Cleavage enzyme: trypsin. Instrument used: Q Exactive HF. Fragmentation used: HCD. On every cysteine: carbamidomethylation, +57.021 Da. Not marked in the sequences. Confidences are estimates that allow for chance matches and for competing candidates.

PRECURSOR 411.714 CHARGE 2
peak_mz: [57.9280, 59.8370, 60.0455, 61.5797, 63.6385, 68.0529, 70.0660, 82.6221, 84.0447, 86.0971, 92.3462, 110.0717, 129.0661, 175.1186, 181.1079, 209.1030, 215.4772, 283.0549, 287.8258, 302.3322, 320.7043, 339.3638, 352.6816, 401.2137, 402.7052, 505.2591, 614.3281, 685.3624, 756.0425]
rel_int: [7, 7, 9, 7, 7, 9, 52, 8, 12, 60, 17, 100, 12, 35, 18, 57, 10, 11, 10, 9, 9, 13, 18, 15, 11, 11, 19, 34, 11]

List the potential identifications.
HANVPER
How sure: 90%
Close rivals: none

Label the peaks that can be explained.
- 70.0660: imm P
- 84.0447: imm E-H2O
- 110.0717: imm H
- 175.1186: y1
- 181.1079: a2
- 209.1030: b2
- 401.2137: y3
- 402.7052: parent-H2O++
- 614.3281: y5
- 685.3624: y6

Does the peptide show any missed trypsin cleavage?
The peptide contains none.

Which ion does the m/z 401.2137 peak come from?
That's y3 at m/z 401.2137, in other words the last 3 residues (PER), charge 1+.